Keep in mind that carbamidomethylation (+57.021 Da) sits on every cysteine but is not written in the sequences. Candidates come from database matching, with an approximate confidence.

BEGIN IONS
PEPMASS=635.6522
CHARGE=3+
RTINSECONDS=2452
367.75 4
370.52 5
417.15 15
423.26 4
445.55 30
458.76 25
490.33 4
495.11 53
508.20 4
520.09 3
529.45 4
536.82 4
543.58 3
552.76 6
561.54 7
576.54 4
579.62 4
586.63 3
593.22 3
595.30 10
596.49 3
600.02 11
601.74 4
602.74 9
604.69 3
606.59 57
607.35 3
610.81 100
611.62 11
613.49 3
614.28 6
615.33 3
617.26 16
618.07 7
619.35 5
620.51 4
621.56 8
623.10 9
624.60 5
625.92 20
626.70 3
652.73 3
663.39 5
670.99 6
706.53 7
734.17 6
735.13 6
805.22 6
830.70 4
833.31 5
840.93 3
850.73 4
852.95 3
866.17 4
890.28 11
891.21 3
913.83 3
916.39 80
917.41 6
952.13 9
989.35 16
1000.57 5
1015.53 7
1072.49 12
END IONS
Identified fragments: y5 = 619.35; y8 +PLS = 916.39; y8^2+ = 458.76; y9 +V = 1015.53; y9^2+ = 508.20; y10 +G = 1072.49; y10^2+ = 536.82; b7 = 663.39; b8 +A = 734.17; b9 +V = 833.31; b9^2+ = 417.15; b10 +G = 890.28; b10^2+ = 445.55; b11 +V = 989.35; b11^2+ = 495.11; b10 iso1 = 891.21; y8 iso1 = 917.41
Possible peptides:
1. [Carbamyl]-HVSPAGAAVGVPLSEDEAR (likely, 75%)
2. anything else (long shot, 25%)
Precursor neutral mass: 1903.935 Da

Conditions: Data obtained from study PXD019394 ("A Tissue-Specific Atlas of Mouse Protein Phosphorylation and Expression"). The sample was obtained from Mus musculus. Sample details: run type: fraction series; material: testis; extract: phosphopeptides, SCX-IMAC enrichment; fraction: 6. The digesting enzyme was trypsin. The fragmentation method was CID, and the measurements were made on LTQ Orbitrap. Fragments were measured at unit resolution, so match them within 0.5 m/z.